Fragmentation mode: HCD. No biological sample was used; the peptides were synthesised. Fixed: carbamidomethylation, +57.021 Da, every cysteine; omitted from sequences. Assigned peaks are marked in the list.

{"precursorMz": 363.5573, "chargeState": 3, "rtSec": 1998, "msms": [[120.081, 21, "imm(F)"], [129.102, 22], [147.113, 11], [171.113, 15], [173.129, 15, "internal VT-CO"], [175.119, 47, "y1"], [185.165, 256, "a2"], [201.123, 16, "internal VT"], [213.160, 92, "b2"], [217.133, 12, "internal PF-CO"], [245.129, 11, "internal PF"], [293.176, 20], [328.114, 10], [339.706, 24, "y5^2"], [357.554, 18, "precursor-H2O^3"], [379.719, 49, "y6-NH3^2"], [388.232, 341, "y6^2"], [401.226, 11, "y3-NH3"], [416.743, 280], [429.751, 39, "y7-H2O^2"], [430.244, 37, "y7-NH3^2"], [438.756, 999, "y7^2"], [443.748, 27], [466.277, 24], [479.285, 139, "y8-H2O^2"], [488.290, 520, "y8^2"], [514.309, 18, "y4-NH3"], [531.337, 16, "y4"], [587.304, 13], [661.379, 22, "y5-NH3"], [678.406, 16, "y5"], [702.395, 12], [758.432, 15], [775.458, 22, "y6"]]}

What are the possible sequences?
1) IVTPFLSRR | very high